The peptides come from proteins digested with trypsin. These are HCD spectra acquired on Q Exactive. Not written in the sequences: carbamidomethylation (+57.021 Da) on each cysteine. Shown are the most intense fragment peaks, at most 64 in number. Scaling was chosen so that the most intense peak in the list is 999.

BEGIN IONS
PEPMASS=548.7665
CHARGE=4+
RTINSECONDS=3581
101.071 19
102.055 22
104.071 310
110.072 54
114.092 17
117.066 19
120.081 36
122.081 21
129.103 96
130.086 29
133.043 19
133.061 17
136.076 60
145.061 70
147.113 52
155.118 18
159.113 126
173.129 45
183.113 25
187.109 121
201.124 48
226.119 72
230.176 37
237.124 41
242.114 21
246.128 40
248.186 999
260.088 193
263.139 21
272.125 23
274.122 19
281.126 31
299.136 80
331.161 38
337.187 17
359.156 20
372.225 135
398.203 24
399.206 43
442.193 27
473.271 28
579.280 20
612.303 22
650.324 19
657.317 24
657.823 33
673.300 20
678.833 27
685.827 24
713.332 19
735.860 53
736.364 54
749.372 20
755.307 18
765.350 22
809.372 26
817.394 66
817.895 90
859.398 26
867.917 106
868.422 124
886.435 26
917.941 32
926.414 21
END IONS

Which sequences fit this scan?
VSGDVTYNGHYLHEFTPQK
Probability: 0.99
Alternatives: none in contention

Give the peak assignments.
  101.071 Q immonium
  102.055 E immonium
  110.072 H immonium
  120.081 F immonium
  129.103 y1-H2O
  130.086 y1-NH3
  136.076 Y immonium
  147.113 y1
  159.113 a2
  187.109 b2
  226.119 b3-H2O
  260.088 int. SGD
  272.125 int. GDV
  331.161 a4
  359.156 b4
  372.225 y3
  473.271 y4
  650.324 y10 2+
  678.833 y11 2+
  713.332 b13-H2O 2+
  735.860 y12 2+
  736.364 y12 2+ isotope
  749.372 y6
  817.394 y13 2+
  817.895 y13 2+ isotope
  859.398 y14-NH3 2+
  867.917 y14 2+
  868.422 y7-H2O
  886.435 y7

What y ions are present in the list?
y1, y3, y4, y6, y7, y10, y11, y12, y13 and y14.

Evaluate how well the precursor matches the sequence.
The expected m/z is 548.7656, making the error +1.6 ppm.